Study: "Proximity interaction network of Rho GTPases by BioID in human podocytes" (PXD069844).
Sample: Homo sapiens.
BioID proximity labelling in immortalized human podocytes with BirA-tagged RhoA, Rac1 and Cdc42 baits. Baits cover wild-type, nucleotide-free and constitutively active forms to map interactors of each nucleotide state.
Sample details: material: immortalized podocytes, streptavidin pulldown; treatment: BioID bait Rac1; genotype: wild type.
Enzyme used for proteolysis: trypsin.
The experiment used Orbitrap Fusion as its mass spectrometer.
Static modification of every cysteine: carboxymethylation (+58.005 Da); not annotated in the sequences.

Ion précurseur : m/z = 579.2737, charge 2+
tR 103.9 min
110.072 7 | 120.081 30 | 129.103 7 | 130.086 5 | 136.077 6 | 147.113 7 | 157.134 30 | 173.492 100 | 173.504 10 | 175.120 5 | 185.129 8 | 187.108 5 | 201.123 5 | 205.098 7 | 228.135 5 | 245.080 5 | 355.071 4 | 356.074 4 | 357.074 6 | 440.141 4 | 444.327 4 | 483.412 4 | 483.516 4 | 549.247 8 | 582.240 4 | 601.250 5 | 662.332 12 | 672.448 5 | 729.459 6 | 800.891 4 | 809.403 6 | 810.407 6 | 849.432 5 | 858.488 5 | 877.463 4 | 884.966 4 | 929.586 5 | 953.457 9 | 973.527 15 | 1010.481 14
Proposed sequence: FGGSFLNCVR - 99%
PTMs: only the fixed ones; Formula: C51H76N14O15S; Monoisotopic mass: 1156.5335 Da; Precursor mass error: -0.6 ppm; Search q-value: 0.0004; Protein: Queuosine 5'-phosphate N-glycosylase/hydrolase (QNG1, Q5T6V5); Taxon: Homo sapiens; Precursor neutral mass: 1156.533 Da; Order taken from the database: G3-S4, N7-V9
Peak labels: 120.08 [imm(F)]; 175.12 [y1]; 205.10 [b2]; 549.25 [y4]; 662.33 [y5]; 809.40 [y6]; 810.41 [y6 isotope]; 953.46 [y8]; 1010.48 [y9]